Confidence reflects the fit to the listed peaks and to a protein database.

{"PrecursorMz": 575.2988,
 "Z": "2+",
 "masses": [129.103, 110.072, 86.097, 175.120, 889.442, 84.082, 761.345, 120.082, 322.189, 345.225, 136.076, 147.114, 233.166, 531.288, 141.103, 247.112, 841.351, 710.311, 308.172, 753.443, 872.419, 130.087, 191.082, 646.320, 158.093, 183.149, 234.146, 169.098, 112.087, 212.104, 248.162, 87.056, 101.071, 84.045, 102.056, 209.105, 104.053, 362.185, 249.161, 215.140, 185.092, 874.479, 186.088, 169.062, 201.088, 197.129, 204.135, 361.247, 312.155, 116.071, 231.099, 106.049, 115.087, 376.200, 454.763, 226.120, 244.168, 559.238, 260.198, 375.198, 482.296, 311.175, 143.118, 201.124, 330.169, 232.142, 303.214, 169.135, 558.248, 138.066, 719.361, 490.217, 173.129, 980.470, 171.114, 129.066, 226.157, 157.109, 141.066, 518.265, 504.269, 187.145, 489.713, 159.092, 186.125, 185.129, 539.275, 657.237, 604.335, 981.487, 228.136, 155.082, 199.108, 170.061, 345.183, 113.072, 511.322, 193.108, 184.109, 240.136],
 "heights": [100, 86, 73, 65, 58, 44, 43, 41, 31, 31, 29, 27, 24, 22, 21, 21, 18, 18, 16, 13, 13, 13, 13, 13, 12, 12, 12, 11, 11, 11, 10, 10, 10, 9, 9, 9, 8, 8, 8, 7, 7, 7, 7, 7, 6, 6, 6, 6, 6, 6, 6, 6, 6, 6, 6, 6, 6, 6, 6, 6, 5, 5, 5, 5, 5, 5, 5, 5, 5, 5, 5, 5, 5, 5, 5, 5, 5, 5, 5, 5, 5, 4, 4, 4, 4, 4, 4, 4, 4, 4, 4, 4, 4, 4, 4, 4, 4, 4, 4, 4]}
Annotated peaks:
imm. K-NH3	84.082
imm. L/I	86.097
imm. R-NH3	112.087
imm. F	120.082
y(1)-H2O+	157.109
y(1)-NH3+	158.093
y(1)+	175.120
a(2)+	233.166
y(3)+	345.225
y(5)+	531.288
y(6)+	646.320
y(7)+	761.345
y(8)-NH3+	872.419
y(8)+	889.442
Match: FLKDDADGLR
Probability: 0.99
Other candidates: -
PTMs: none | Calculated monoisotopic mass: 1148.5826 Da | Precursor error: +0.4 ppm | Backbone bonds with an ion: 6 of 9 | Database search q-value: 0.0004 | From protein: Plasmid stabilization system protein (SRIMR7_30210, A0ABY3Z8G4) | Position in protein: 18-27

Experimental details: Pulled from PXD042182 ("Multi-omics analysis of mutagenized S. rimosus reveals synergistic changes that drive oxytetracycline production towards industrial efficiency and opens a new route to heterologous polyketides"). Source species: Streptomyces rimosus subsp. rimosus. The sample: material: cells. Proteins were subjected to digestion with trypsin. Instrument for these spectra: Q Exactive HF. Fragment m/z values are singly charged equivalents where a charge could be assigned, and as recorded otherwise.